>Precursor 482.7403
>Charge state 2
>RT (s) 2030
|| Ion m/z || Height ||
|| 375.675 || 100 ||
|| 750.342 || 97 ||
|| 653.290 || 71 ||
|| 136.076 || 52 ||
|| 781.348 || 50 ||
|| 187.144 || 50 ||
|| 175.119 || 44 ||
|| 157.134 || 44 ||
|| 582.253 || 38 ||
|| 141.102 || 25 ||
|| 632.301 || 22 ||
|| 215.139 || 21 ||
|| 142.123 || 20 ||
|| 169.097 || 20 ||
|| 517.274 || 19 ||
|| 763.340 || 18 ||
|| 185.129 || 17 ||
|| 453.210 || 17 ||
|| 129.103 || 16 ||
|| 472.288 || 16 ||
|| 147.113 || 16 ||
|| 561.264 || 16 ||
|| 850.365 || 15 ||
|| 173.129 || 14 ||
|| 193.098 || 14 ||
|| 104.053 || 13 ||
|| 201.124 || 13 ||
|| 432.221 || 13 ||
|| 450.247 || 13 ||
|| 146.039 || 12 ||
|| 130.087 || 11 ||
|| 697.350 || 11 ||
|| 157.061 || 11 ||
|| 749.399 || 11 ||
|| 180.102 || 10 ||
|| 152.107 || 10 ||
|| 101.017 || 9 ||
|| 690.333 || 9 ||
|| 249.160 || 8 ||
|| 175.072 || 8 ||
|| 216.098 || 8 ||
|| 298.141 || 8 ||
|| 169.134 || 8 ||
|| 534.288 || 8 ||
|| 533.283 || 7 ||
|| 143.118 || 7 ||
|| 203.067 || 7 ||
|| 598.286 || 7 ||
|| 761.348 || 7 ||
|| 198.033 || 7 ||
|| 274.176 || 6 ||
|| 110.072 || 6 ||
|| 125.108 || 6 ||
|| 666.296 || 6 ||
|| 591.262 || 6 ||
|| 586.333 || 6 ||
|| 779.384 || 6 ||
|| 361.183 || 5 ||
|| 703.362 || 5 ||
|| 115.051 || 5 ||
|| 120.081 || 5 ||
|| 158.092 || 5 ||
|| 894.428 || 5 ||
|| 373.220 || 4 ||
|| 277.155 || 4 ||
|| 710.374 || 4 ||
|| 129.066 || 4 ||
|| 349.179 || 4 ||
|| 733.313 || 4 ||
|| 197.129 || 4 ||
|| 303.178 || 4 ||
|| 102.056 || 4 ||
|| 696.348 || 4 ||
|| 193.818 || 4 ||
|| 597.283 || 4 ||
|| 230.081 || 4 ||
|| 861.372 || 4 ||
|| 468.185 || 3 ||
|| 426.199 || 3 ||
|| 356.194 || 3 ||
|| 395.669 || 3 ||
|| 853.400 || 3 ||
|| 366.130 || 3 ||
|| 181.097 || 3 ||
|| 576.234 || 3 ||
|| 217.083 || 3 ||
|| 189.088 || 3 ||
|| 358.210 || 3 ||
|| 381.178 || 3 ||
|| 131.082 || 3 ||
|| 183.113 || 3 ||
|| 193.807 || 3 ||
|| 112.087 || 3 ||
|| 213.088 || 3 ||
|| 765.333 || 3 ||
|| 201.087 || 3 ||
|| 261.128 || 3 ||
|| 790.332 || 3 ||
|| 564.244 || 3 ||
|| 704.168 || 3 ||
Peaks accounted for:
- 175.119: y1 +R
- 453.210: y3 +YD
- 582.253: y4 +Q[Deamidated]
- 653.290: y5 +A
- 750.342: y6 +P
- 375.675: y6²⁺
- 426.199: y7²⁺ +T
- 215.139: b2 +LT
- 158.092: y1-NH3
- 564.244: y4-H2O
- 733.313: y6-NH3
- 197.129: b2-H2O
- 187.144: a2
- 141.102: internal PA-CO
- 169.097: internal PA
- 201.087: internal AQ[Deamidated]
- 298.141: internal PAQ[Deamidated]
- 576.234: internal PAQ[Deamidated]YD
- 112.087: imm(R-NH3)
- 136.076: imm(Y)
Sequences that fit:
1) LTPAQ[Deamidated]YDR (99%)
Molecular formula: C42H65N11O15
Bonds covered: 6 of 7
From protein: Periplakin (PPL, O60437)
Location: 1730-1737
Species: Homo sapiens

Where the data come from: The sample was obtained from Homo sapiens. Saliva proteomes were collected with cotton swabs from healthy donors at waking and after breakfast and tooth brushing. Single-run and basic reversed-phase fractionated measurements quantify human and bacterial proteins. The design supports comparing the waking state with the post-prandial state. Conditions of this sample: material: saliva; clinical group: healthy; fraction: 5. Proteins were cut into peptides with trypsin. The fragments were produced by HCD.